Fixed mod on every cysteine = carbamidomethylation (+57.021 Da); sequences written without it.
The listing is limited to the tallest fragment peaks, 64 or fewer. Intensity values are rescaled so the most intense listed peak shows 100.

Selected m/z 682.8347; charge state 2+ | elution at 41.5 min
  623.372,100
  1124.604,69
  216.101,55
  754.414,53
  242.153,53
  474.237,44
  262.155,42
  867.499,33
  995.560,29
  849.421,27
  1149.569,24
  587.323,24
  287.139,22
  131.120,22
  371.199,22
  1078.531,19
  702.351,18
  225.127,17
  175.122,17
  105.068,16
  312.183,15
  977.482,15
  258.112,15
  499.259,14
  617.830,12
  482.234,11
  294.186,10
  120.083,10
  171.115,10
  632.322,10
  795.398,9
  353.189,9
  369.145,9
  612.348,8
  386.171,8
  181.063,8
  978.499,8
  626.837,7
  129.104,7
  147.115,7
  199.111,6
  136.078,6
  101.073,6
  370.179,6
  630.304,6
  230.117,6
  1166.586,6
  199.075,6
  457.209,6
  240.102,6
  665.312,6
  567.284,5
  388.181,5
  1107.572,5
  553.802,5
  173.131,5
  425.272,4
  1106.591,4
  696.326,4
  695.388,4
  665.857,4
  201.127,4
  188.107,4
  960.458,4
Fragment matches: 175.12 y(1)+ +R, 262.16 y(2)+ +S, 474.24 y(4)+ +PD, 587.32 y(5)+ +I, 702.35 y(6)+ +D, 849.42 y(7)+ +F, 977.48 y(8)+ +Q, 1078.53 y(9)+ +T, 1149.57 y(10)+ +A, 216.10 b(2)+ +SQ, 287.14 b(3)+ +A, 457.21 y(4)-NH3+, 960.46 y(8)-NH3+, 199.08 b(2)-NH3+, 370.18 b(4)-H2O+, 188.11 a(2)+, 101.07 imm. Q, 120.08 imm. F
Suggested sequence: SQATQFDIPDSR - very strong, 99%
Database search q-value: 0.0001 | Order taken from the database: S1-Q2, P9-D10
Probable second peptide in the scan: IQEQLMPTIHR (2+, m/z 683.38): 242.15 b(2)+, 312.18 y(2)+, 371.20 b(3)+, 499.26 b(4)+, 612.35 b(5)+, 623.37 y(5)+, 754.41 y(6)+, 867.50 y(7)+, 995.56 y(8)+, 1124.60 y(9)+

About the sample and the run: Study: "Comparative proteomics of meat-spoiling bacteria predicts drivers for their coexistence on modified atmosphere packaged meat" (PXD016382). Recorded for this sample: material: bacterial cells; medium: meat simulation medium; time: exponential growth phase. Digestion: trypsin. Recorded with HCD fragmentation (instrument: Q Exactive HF-X).